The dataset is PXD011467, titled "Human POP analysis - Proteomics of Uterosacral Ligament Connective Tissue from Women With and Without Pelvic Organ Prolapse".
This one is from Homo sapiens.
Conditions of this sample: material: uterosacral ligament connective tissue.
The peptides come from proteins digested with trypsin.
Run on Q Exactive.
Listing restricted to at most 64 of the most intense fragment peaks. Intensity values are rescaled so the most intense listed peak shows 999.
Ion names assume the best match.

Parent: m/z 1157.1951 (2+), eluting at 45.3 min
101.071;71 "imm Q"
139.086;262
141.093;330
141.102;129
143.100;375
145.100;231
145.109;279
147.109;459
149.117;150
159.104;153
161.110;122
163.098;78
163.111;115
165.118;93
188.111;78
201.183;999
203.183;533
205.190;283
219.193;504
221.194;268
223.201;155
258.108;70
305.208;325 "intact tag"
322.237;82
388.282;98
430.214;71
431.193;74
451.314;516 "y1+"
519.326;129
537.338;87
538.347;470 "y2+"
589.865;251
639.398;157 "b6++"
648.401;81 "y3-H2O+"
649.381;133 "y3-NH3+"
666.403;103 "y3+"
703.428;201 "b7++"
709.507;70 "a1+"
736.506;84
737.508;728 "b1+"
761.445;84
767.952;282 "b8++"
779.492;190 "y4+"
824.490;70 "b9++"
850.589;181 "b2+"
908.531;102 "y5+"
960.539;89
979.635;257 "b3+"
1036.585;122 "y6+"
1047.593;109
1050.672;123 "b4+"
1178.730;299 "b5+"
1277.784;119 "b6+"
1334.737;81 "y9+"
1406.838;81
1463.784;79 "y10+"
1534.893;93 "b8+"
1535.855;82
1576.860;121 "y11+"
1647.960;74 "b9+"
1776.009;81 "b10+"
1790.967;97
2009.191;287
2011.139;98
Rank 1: [+304.2054]-K[+304.2054]LEAQVQELQSK[+304.2054]
Match confidence: 0.99
Mods: an iTRAQ 8-plex tag on the N-terminus, an iTRAQ 8-plex tag on K1 and an iTRAQ 8-plex tag on K12
Calculated monoisotopic mass: 2312.3832 Da
Cleavages seen: 11 of 11
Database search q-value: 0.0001
Precursor neutral mass: 2312.376 Da
Order taken from the database: none